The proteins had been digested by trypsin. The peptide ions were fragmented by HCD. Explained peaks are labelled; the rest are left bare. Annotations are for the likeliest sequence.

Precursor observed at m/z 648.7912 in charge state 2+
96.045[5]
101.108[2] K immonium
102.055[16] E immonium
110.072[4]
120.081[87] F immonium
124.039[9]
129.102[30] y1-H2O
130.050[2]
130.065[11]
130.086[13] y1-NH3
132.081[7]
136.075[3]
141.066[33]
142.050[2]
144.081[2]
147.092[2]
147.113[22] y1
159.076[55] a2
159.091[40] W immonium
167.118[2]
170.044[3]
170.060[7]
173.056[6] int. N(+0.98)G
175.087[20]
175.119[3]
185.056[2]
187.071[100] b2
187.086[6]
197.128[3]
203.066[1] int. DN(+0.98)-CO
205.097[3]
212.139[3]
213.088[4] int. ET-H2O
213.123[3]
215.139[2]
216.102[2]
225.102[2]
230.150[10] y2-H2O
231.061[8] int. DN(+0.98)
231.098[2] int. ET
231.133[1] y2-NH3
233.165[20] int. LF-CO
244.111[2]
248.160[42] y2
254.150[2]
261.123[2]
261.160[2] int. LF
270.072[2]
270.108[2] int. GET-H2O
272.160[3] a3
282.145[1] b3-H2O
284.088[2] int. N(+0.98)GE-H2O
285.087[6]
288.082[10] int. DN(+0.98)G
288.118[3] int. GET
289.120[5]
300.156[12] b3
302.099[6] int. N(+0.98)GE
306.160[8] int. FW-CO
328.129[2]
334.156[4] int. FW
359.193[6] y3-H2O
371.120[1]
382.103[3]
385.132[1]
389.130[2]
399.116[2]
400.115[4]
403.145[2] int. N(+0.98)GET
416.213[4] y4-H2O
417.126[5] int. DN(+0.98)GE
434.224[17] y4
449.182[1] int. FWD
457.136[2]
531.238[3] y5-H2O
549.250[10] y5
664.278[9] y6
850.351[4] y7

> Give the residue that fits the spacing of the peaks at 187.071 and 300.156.
They sit 113.085 apart, and that matches leucine or isoleucine (L/I) (residue mass 113.084).

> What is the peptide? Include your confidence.
1. GELFWDN(+0.98)GETK, 99%

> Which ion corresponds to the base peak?
m/z 187.071 corresponds to b2, i.e. the first 2 residues (GE), charge 1+.

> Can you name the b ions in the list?
b2 and b3.

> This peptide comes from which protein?
Maltase-glucoamylase (MGAM, O43451), residues 852 to 862.